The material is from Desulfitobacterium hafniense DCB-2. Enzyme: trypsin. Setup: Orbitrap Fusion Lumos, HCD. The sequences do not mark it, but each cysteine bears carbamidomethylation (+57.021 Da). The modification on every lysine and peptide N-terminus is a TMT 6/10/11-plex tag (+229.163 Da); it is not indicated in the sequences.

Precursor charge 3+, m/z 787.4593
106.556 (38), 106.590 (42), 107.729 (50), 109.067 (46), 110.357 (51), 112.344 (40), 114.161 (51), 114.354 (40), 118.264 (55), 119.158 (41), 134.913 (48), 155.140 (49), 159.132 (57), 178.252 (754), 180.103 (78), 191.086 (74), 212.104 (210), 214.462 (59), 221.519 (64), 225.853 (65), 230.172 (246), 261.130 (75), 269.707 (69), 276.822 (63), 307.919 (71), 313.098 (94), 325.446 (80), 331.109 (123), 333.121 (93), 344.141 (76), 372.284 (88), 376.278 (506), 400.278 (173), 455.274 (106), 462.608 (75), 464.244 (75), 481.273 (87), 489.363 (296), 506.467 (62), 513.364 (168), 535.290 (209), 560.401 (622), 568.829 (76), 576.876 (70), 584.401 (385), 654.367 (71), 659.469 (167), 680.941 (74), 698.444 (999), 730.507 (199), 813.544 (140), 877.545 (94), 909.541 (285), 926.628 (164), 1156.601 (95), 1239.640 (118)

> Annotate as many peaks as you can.
698.44 → b5
560.40 → y3
376.28 → y1
584.40 → b4
489.36 → y2
909.54 → b7
230.17 → cleaved tag
212.10 → NP internal
730.51 → y5
400.28 → b2
513.36 → b3
659.47 → y4
926.63 → y7-CH4SO
813.54 → y6-CH4SO
1239.64 → b10-H2O
1156.60 → b9
877.55 → y6
372.28 → a2
261.13 → IM[Oxidation] internal
654.37 → y16^3

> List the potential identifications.
GIIANPNCSTIIM[Oxidation]AVALK - 0.99